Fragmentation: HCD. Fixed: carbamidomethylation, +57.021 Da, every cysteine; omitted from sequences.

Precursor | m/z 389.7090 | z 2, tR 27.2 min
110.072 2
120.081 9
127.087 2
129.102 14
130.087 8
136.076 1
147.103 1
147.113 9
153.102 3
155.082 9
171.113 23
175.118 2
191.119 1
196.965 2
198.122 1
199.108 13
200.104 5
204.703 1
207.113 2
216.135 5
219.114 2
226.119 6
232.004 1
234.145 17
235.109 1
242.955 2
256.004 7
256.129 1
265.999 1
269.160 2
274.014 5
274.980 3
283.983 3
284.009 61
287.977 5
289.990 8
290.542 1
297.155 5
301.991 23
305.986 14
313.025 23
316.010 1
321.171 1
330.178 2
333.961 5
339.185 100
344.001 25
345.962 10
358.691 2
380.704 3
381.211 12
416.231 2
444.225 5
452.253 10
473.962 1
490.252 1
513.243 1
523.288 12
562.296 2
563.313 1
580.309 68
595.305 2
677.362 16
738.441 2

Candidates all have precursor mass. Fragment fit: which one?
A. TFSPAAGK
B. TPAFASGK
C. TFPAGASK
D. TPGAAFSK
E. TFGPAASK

Choose D, TPGAAFSK. Matches (b and y ions) = 3 for A, 5 for B, 4 for C, 10 for D and 4 for E.

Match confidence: 99%
Assignments: y1 +K 147.11; y2 +S 234.15; y3 +F 381.21; y4 +A 452.25; y5 +A 523.29; y6 +G 580.31; y7 +P 677.36; y7^2+ 339.19; b2 +TP 199.11; b3 +G 256.13; y1-H2O 129.10; y1-NH3 130.09; y2-H2O 216.14; y6-H2O 562.30; y7-H2O^2+ 330.18; a2 171.11; prec-H2O^2+ 380.70; int. PG-CO 127.09; int. PG 155.08; int. AF-CO 191.12; int. GAA 200.10; int. FS-CO 207.11; int. AF 219.11; int. PGA 226.12; int. FS 235.11; int. PGAA 297.16; int. PGAAF 444.23; imm. F 120.08